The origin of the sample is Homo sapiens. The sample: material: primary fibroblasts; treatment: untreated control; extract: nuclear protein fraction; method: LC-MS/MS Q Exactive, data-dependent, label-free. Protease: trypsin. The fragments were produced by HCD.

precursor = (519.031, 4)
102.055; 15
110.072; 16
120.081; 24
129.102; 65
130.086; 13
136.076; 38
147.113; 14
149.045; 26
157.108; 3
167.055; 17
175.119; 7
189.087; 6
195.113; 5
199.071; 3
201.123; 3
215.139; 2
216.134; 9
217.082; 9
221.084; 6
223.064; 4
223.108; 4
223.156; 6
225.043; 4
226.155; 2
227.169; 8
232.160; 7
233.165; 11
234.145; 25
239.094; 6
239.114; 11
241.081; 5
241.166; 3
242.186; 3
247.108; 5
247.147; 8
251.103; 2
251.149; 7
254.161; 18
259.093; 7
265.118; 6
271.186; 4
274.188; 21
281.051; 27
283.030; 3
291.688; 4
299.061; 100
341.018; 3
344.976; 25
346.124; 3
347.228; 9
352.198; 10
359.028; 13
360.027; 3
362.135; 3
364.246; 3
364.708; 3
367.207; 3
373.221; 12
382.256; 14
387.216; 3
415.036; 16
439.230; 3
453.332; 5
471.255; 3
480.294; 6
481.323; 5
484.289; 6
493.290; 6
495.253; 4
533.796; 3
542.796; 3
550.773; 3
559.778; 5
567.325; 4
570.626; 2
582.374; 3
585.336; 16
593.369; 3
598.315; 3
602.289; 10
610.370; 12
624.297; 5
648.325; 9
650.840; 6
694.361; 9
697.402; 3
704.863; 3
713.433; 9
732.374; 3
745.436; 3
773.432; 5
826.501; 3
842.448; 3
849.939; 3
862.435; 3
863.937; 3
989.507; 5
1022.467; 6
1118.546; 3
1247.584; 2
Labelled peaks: 147.113 y(1) +K, 234.145 y(2) +S, 347.228 y(3) +I, 484.289 y(4) +H, 585.336 y(5) +T, 713.433 y(6) +K, 826.501 y(7) +L, 542.796 y(9)^2+ +EE, 650.840 y(11)^2+ +SE, 732.374 y(12)^2+ +Y, 254.161 b(2) +RP, 382.256 b(3) +K, 481.323 b(4) +V, 241.166 b(4)^2+, 610.370 b(5) +E, 773.432 b(6) +Y, 387.216 b(6)^2+, 989.507 b(8) +SE, 495.253 b(8)^2+, 1118.546 b(9) +E, 559.778 b(9)^2+, 1247.584 b(10) +E, 624.297 b(10)^2+, 863.937 b(14)^2+, 129.102 y(1)-H2O, 130.086 y(1)-NH3, 216.134 y(2)-H2O, 567.325 y(5)-H2O, 533.796 y(9)-H2O^2+, 598.315 y(10)-H2O^2+, 364.246 b(3)-H2O, 232.160 b(4)-H2O^2+, 842.448 b(7)-H2O, 550.773 b(9)-H2O^2+, 453.332 a(4), 582.374 a(5), 745.436 a(6), 346.124 internal SEE, 352.198 internal THI, 367.207 internal KTH, 439.230 internal THIS, 480.294 internal LKTH, 102.055 immonium E, 110.072 immonium H, 136.076 immonium Y
Suggested sequence: RPKVEYSEEELKTHISK (99%)
PTMs: none | Calculated monoisotopic mass: 2072.0902 Da | Explained intensity: 44% | Cleavages seen: 14 of 16 | Protein: X-ray repair cross-complementing protein 6 (XRCC6, P12956) | Position in protein: 554-570 | Measured neutral mass: 2072.095 Da | Order not fixed by the main ion series: R1-P2, S7-E8